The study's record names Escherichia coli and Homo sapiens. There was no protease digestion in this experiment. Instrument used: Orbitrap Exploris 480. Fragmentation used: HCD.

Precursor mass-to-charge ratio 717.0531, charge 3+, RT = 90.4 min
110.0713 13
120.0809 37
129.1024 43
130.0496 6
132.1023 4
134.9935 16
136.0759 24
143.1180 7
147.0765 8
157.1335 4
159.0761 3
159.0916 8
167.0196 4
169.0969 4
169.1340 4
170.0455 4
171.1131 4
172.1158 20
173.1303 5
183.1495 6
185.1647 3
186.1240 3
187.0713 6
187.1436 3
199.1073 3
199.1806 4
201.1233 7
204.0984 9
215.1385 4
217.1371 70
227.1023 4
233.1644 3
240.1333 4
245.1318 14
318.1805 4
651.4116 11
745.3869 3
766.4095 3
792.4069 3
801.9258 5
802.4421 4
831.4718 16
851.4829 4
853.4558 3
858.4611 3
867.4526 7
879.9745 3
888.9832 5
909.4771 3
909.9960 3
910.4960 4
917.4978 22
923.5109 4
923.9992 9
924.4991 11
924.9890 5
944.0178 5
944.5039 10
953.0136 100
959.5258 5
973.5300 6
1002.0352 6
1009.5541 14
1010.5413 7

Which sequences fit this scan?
{"MIAGDTSGDYRRLLLAIVGQ": 0.99}

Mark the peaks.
{"147.0765": "y1", "204.0984": "y2", "651.4116": "y11++", "831.4718": "y15++", "888.9832": "y16++", "917.4978": "y17++", "953.0136": "y18++", "1009.5541": "y19++", "245.1318": "b2", "867.4526": "b16++", "923.9992": "b17++", "973.5300": "b18++", "1002.0352": "b19++", "130.0496": "y1-NH3", "187.0713": "y2-NH3", "879.9745": "y16-H2O++", "944.5039": "y18-NH3++", "217.1371": "a2", "136.0759": "imm Y", "924.4991": "b17++ 13C"}

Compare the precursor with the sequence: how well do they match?
Since the calculated m/z is 717.0527, the error works out to +0.6 ppm.

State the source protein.
Annexin A7 (ANXA7, P20073, Homo sapiens), residues 469 to 488.

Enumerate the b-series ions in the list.
b2, b16, b17, b18 and b19.